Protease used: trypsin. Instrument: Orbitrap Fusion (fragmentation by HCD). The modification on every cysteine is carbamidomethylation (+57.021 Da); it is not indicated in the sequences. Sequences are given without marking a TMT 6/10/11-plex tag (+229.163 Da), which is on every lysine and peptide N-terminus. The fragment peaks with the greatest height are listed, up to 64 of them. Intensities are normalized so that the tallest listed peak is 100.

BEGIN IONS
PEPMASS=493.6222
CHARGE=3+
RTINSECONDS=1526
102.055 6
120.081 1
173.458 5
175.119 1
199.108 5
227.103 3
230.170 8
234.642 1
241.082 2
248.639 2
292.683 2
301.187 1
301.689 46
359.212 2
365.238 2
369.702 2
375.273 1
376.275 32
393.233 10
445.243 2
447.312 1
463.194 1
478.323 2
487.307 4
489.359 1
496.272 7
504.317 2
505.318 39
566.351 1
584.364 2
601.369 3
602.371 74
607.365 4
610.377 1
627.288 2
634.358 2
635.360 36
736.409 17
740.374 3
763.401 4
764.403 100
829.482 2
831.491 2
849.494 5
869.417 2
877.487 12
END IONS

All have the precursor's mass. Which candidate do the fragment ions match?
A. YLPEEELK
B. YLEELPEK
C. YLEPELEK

(B)
A count of matched b and y ions gives 3 for A, 8 for B and 4 for C.

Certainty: 99%
Peak identities:
376.275  y1
505.318  y2
602.371  y3
301.689  y3²⁺
393.233  b1
635.360  b3
764.403  b4
877.487  b5
487.307  y2-H2O
584.364  y3-H2O
292.683  y3-H2O²⁺
365.238  a1
478.323  a2
607.365  a3
736.409  a4
849.494  a5
199.108  int(PE-CO)
227.103  int(PE)
102.055  Imm-E
230.170  whole tag